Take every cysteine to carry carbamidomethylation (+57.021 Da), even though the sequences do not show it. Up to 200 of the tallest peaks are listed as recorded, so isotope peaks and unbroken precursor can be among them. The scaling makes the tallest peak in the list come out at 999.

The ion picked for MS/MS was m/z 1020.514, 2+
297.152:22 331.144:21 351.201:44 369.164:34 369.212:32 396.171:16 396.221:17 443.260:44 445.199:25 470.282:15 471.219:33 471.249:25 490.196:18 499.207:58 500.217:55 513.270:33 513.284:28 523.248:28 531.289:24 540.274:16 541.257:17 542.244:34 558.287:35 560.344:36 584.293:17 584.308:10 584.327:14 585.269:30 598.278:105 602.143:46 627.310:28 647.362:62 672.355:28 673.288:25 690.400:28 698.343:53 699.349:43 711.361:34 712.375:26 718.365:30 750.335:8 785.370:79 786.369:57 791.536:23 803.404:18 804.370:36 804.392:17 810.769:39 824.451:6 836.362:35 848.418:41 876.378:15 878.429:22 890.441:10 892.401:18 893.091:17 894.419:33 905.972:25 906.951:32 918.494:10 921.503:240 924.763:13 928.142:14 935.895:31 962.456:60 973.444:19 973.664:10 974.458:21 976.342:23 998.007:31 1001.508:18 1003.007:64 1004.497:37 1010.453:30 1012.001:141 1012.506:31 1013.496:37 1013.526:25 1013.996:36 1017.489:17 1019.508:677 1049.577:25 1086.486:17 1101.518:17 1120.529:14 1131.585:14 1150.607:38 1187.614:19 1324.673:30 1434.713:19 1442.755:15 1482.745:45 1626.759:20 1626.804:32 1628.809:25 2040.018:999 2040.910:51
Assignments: 499.21: y4; 598.28: y5 +V; 711.36: y6 +L; 824.45: y7 +L; 921.50: y8 +P; 1049.58: y9 +Q; 1150.61: y10 +T; 1324.67: y12 +SS; 1482.75: y14 +SA; 1626.80: y16 +GS; 906.95: y18 2+ +SV; 471.25: b5; 558.29: b6 +S; 803.40: b9 +SAS; 1442.76: b15; 297.15: b3-H2O; 396.22: b4-H2O; 540.27: b6-H2O; 541.26: b6-NH3; 627.31: b7-H2O; 698.34: b8-H2O; 785.37: b9-H2O; 973.44: b11-H2O; 974.46: b11-NH3; 1101.52: b12-H2O; 443.26: a5; 1012.00: parent-NH3 2+; 2040.02: parent; 699.35: b8-H2O isotope; 786.37: b9-H2O isotope; 1012.51: parent-NH3 2+ isotope
What it could be:
  INSVGSSASSTQPLLVHEDV - 99%
Explained intensity: 49%
Observed mass: 2039.013 Da
Residues the ladder does not order: I1-N2, S3-V4, S7-A8, H17-V20

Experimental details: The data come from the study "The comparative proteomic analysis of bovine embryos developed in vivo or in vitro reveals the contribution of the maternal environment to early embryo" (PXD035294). The sample comes from Bos taurus. Proteins were cut into peptides with trypsin. Which instrument? timsTOF.